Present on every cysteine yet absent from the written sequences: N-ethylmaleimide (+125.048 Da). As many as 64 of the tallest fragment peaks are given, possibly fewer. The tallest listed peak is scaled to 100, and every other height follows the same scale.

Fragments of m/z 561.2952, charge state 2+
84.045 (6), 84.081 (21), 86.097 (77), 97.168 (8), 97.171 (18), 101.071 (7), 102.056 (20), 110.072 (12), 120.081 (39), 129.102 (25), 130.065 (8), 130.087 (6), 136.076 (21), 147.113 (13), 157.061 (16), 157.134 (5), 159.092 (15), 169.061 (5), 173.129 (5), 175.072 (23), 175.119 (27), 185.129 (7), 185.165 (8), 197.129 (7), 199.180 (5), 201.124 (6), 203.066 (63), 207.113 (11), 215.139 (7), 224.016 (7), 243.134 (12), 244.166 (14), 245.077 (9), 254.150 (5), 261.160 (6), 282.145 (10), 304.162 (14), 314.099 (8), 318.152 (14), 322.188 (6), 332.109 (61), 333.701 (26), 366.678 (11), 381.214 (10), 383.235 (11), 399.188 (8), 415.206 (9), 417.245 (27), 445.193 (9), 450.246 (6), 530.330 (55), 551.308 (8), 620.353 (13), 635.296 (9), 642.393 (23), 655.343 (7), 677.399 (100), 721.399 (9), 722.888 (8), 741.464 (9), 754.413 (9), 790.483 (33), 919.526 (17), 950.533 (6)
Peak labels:
175.119 y1 +R
304.162 y2 +E
417.245 y3 +I
530.330 y4 +L
677.399 y5 +F
790.483 y6 +L
919.526 y7 +E
203.066 b2 +SD
332.109 b3 +E
445.193 b4 +L
314.099 b3-H2O
175.072 a2
215.139 internal EL-CO
243.134 internal EL
245.077 internal DE
261.160 internal LF
84.045 immonium E-H2O
86.097 immonium L/I
102.056 immonium E
120.081 immonium F
Best hit: SDELFLIER
Reliability: confident, 99%
Mods: none | Formula: C50H80N12O17 | Monoisotopic mass: 1120.5764 Da | Precursor error: -0.5 ppm | Explained intensity: 57% | Backbone bonds with an ion: 7 of 8 | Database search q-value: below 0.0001 | Species: Drosophila melanogaster | Measured neutral mass: 1120.576 Da

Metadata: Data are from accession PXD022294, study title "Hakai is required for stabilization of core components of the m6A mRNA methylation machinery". Source species: Drosophila melanogaster. Enzymatic digestion was performed using trypsin. Fragmentation was carried out by HCD, with Q Exactive Plus as the instrument.